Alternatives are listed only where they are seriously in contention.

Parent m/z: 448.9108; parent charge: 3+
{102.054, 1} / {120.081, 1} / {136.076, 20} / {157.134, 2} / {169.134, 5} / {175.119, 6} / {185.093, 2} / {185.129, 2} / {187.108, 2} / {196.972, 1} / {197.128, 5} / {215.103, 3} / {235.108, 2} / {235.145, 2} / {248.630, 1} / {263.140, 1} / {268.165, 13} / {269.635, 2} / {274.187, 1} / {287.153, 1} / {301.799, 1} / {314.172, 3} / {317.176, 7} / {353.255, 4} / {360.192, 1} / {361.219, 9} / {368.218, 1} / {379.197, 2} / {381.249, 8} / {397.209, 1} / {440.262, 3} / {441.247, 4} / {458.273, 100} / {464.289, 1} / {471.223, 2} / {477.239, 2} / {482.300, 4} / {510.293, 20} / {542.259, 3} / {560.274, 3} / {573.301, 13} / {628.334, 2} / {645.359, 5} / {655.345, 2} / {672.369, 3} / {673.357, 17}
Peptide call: PVALEYVDPSVR, almost certain
Precursor mass error: +1.5 ppm
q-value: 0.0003
Measured neutral mass: 1343.711 Da
Specificity: one end was not made by the enzyme
Ion assignments: 458.273 (y4) | 136.076 (immonium Y) | 510.293 (b5) | 673.357 (b6) | 268.165 (b3) | 573.301 (y5) | 361.219 (y3) | 381.249 (b4) | 175.119 (y1) | 169.134 (a2) | 197.128 (b2) | 645.359 (a6) | 441.247 (y4-17) | 353.255 (a4) | 482.300 (a5) | 440.262 (y4-18) | 215.103 (internal VD) | 314.172 (internal ALE) | 672.369 (y6) | 185.093 (internal PS) | 655.345 (b6-18) | 235.145 (internal YV-28) | 185.129 (internal AL) | 157.134 (internal AL-28) | 187.108 (internal SV) | 274.187 (y2) | 287.153 (y5(2+)) | 102.054 (immonium E) | 263.140 (internal YV)

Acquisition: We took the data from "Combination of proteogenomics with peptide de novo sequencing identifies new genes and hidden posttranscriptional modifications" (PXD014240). This one is from Sordaria macrospora. The sample: strain: R19027 (wild type); genotype: wild type; genome: PRJNA391581; material: mycelium; time: 7 days; medium: BMM liquid medium; method: trypsin digestion, pH 8. The digestion used trypsin.